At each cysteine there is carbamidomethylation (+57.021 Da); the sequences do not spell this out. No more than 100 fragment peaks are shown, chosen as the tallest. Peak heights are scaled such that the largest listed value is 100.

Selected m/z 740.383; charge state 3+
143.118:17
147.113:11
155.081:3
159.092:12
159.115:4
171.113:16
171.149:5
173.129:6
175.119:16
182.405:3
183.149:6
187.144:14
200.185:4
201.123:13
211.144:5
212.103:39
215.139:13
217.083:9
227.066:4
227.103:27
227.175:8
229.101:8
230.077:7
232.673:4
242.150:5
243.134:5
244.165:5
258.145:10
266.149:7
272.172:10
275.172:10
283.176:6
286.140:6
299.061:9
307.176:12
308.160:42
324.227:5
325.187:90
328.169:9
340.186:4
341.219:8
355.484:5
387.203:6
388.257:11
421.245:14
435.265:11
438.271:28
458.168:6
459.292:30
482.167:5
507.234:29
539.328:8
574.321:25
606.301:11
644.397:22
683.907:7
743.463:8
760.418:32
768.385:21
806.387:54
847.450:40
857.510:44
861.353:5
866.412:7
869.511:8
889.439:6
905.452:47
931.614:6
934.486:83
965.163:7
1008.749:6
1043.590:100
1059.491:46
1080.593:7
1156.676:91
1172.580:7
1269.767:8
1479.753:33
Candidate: LNGFQWSPELISSSVDALQK, probability 98%
Calculated mass: 2218.1270 Da; Matched intensity: 24%; Backbone bonds with an ion: 10 of 19; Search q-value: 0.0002; From protein: Condensin-2 complex subunit D3 (Ncapd3, Q6ZQK0); Position in protein: 780-799
Labelled peaks:
934.486 y9
1059.491 b9
847.450 y8
760.418 y7
459.292 y4
574.321 y5
159.092 immonium W
388.257 y3
147.113 y1
275.172 y2
258.145 y2-NH3
1172.580 b10
286.140 internal VDA
340.186 internal PEL

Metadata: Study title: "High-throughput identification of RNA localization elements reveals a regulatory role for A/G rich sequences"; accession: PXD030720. Taxon: Mus musculus. The sample: material: RNA pull-down eluate from differentiated neuronal cell lysate; extract: desthiobiotinylated RNA affinity purification. For digestion, trypsin was used. MS instrument: Q Exactive HF. Fragment peaks have been charge-reduced to 1+ wherever their charge could be determined.